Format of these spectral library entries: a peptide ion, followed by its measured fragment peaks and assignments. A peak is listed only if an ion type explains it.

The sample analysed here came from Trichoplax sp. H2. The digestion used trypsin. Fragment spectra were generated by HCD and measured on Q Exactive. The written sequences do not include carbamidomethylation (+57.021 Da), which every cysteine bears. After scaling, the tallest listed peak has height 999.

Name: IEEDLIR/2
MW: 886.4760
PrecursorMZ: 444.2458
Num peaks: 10
84.045 51 immonium E-H2O
86.097 999 immonium L/I
102.055 38 immonium E
175.119 93 y(1)
215.139 109 a(2)
243.134 63 b(2)
288.202 12 y(2)
401.286 52 y(3)
645.356 54 y(5)
774.404 19 y(6)
Estimated probability: 0.95

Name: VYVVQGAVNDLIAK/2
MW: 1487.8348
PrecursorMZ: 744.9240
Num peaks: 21
129.102 267 y(1)-H2O
130.086 211 y(1)-NH3
136.076 521 immonium Y
143.117 80 internal AV-CO
147.112 338 y(1)
171.112 71 internal AV
199.144 88 internal VV
201.123 127 y(2)-NH3
218.149 88 y(2)
228.134 215 internal VQ
229.118 77 internal DL
235.143 531 a(2)
263.139 999 b(2)
285.153 68 internal VQG
362.207 753 b(3)
772.450 90 y(7)
900.511 585 y(9)
1010.574 88 y(10)-H2O
1011.539 122 y(10)-NH3
1028.564 138 y(10)
1127.638 112 y(11)
Estimated probability: 0.99

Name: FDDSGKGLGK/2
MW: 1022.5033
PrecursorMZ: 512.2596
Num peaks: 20
84.081 309 immonium K-NH3
86.097 148 immonium L/I
120.081 999 immonium F
129.102 309 y(1)-H2O
130.086 81 y(1)-NH3
147.112 95 y(1)
186.124 32 y(2)-H2O
204.134 89 y(2)
235.107 144 a(2)
263.102 179 b(2)
323.695 36 y(7)²⁺
374.238 109 y(4)
378.129 43 b(3)
381.211 110 y(8)²⁺
438.724 91 y(9)²⁺
503.249 48 prec-H2O²⁺
559.357 37 y(6)
646.385 104 y(7)
761.413 115 y(8)
876.432 91 y(9)
Estimated probability: 0.99